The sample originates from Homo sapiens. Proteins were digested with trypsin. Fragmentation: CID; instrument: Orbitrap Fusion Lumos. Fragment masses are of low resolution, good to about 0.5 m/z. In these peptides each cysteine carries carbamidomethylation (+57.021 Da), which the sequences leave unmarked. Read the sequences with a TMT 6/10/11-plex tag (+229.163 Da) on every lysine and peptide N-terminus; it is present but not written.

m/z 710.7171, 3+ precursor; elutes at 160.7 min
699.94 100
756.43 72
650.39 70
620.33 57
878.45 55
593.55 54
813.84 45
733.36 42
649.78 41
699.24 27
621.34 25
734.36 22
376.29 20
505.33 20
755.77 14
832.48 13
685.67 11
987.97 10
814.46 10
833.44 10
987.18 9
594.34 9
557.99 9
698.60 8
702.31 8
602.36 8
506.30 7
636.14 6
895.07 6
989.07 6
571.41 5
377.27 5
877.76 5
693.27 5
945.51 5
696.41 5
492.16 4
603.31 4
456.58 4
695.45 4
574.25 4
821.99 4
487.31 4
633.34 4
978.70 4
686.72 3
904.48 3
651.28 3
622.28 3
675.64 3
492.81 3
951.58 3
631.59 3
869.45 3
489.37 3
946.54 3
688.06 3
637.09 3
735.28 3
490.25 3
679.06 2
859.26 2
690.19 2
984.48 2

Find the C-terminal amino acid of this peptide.
Lysine, symbol K.

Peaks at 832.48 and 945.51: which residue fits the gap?
It works out to 113.03, which fits leucine or isoleucine (L/I) (residue mass 113.08).

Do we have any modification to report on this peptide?
None.

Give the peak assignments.
y1 = 376.29; y2 = 505.33; y3 = 620.33; y4 = 733.36; y5 = 832.48; y6 = 945.51; b8 2+ = 557.99; b9 2+ = 593.55; b10 2+ = 649.78; b11 2+ = 699.24; b12 2+ = 755.77; b13 2+ = 813.84; y2-H2O = 487.31; y3-H2O = 602.36; y5-H2O = 814.46; y1 iso1 = 377.27; y2 iso1 = 506.30; y3 iso1 = 621.34; y4 iso1 = 734.36; y6 iso1 = 946.54

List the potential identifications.
MHEGDLAMALVLDEK - high, 99%